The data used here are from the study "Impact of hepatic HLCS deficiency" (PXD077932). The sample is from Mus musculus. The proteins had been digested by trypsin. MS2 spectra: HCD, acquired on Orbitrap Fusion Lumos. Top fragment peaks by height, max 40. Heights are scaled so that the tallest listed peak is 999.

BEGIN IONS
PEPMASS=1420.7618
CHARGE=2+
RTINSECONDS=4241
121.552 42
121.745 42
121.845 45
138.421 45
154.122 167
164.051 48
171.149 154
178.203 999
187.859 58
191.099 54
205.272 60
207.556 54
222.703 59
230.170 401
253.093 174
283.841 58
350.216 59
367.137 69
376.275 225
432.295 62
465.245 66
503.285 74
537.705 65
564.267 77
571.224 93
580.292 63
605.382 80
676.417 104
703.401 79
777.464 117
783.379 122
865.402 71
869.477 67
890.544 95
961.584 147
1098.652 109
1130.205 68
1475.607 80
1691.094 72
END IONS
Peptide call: VIHDNFGIVEGLM[Oxidation]TTVHAITATQK[TMT6plex]
Estimated confidence: 90%
Mods: oxidation on M13 and a TMT 6/10/11-plex tag on K24 | Chemical formula: C123[13C]4H207N32[15N]O38S | Theoretical neutral mass: 2839.5105 Da | Mass error: -0.5 ppm | Cleavages seen: 10 of 23
Interpreted peaks: 230.170: intact tag, 350.216: b3, 367.137: HDN internal, 376.275: y1, 465.245: b4, 605.382: y3, 676.417: y4, 777.464: y5, 783.379: b7, 890.544: y6, 961.584: y7, 1098.652: y8